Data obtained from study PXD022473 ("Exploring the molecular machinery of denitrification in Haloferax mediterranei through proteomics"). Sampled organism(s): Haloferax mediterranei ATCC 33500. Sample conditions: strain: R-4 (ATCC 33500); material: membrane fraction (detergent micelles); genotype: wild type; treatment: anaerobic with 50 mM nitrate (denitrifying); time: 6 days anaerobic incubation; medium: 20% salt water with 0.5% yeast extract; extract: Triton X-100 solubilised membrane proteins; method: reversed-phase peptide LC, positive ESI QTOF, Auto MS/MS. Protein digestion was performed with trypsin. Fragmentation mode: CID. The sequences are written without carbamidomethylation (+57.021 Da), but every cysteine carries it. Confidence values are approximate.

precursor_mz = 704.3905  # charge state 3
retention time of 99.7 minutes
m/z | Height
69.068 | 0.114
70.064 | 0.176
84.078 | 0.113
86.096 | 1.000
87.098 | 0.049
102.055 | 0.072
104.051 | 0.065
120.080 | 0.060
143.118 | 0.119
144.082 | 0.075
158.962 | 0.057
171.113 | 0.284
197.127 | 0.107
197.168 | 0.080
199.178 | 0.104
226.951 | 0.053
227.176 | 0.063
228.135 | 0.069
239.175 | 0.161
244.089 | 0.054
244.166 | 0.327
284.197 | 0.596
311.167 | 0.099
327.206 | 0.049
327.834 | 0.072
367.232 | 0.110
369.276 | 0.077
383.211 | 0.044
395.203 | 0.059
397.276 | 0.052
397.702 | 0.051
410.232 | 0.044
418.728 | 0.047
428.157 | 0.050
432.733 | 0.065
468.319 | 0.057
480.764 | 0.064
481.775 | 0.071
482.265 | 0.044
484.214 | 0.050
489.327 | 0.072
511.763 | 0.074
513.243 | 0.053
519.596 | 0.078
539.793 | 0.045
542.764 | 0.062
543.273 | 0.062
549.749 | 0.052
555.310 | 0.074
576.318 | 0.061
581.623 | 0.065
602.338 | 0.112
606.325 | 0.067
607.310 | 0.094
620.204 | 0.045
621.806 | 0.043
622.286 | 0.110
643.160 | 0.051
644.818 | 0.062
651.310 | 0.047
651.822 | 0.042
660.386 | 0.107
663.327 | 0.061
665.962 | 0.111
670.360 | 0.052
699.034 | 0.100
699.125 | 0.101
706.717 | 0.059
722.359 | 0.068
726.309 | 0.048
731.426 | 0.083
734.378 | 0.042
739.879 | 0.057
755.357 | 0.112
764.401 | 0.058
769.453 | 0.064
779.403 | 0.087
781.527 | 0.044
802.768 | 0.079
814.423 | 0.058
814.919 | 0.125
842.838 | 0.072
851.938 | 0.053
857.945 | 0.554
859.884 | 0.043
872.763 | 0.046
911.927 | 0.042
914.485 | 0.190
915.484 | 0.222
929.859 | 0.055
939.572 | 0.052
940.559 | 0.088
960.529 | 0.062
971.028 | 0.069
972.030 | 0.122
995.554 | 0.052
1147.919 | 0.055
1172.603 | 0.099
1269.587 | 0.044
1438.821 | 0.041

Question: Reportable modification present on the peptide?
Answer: No modifications to list.

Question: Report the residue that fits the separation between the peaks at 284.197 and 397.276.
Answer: The gap is 113.079, which matches leucine or isoleucine (L/I), residue mass 113.084.

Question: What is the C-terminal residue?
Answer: K, lysine.

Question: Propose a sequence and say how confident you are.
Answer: GLLISAIRDPDPVIFMEPK (high)

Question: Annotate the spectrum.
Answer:
- 70.064: Imm-P
- 86.096: Imm-L/I
- 102.055: Imm-E
- 104.051: Imm-M
- 120.080: Imm-F
- 143.118: a2+
- 171.113: b2+
- 197.127: int. PV
- 199.178: int. LL-CO
- 227.176: int. LL
- 244.166: y2+
- 284.197: b3+
- 397.276: b4+
- 480.764: y8++
- 484.214: int. RDPD
- 576.318: b11++
- 651.310: y5+
- 722.359: y12++
- 764.401: y6+
- 814.423: y14++
- 857.945: y15++
- 914.485: y16++
- 939.572: b9+
- 960.529: y8+
- 971.028: y17++
- 1172.603: y10+

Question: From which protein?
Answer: 2-oxoisovalerate dehydrogenase (pdhB1, I3R8Q7), residues 158 to 176.

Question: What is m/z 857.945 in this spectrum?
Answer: The ion y15++ accounts for m/z 857.945: the last 15 residues (SAIRDPDPVIFMEPK), charge 2+.

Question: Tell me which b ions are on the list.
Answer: b2, b3, b4, b9 and b11.